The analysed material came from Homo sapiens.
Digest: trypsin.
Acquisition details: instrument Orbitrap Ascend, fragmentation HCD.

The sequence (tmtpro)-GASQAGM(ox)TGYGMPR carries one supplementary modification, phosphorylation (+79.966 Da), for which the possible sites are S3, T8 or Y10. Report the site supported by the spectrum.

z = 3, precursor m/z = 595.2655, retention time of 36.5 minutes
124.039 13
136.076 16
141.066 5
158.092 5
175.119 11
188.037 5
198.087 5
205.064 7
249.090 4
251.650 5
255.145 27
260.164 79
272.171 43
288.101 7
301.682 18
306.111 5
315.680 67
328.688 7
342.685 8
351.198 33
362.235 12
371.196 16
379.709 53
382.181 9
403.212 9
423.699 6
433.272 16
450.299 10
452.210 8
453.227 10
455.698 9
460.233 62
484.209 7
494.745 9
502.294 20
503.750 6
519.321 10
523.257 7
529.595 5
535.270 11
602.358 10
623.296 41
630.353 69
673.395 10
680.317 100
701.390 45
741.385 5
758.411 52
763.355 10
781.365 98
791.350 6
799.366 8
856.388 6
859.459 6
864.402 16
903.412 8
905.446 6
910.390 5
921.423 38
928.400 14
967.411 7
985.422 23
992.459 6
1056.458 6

The evidence from y7 at 781.365, y8 at 928.400 and y9 at 985.422 fits S3 and not T8. Localization to S3 is in line with y5 at 623.296, y6 at 680.317 and y7 at 781.365; localization to Y10 is not. It sits on S3: (tmtpro)-GAS(ph)QAGM(ox)TGYGMPR.

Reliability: secure, 99%
Peak assignments: 175.119 y1 +R, 272.171 y2 +P, 403.212 y3 +M, 460.233 y4 +G, 623.296 y5 +Y, 680.317 y6 +G, 781.365 y7 +T, 928.400 y8 +M(ox), 985.422 y9 +G, 1056.458 y10 +A, 362.235 b1 +(tmtpro)-G, 433.272 b2 +A, 799.366 b5 +S(ph)QA, 856.388 b6 +G, 158.092 y1-NH3, 255.145 y2-NH3, 763.355 y7-H2O, 382.181 y7-H2O^2, 864.402 y8-CH4SO, 910.390 y8-H2O, 455.698 y8-H2O^2, 921.423 y9-CH4SO, 967.411 y9-H2O, 484.209 y9-H2O^2, 992.459 y10-CH4SO, 502.294 b3-H3PO4, 630.353 b4-H3PO4, 701.390 b5-H3PO4, 758.411 b6-H3PO4, 905.446 b7-H3PO4, 205.064 int. GM(ox), 249.090 int. M(ox)T, 288.101 int. GM(ox)T-H2O, 306.111 int. GM(ox)T, 136.076 imm Y